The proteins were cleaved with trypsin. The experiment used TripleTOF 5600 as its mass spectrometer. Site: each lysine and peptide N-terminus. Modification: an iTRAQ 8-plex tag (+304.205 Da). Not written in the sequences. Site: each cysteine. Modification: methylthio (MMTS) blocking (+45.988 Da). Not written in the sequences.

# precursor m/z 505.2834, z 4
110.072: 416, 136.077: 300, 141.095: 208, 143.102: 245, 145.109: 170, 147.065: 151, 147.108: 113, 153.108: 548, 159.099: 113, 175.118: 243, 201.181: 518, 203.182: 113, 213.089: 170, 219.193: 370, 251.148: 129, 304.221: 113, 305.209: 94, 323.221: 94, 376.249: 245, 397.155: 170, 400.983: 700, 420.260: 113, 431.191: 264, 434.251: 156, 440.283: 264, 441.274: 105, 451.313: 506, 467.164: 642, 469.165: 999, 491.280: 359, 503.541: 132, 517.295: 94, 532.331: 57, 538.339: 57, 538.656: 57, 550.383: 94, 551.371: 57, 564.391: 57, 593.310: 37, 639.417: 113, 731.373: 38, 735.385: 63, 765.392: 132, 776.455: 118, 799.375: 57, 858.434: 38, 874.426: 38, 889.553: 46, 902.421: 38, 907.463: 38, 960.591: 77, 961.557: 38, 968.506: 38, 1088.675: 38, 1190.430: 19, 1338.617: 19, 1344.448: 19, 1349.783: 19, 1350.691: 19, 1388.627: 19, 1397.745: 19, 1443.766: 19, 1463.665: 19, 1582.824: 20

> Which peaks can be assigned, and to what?
175.118: y1
538.339: y4
776.455: y6
889.553: y7
960.591: y8
376.249: b1
491.280: b2
799.375: b5-H2O
110.072: imm(H)

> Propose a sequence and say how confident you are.
1. ADPDNLQALHTLHLR | 99%

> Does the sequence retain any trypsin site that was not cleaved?
Missed sites: 0.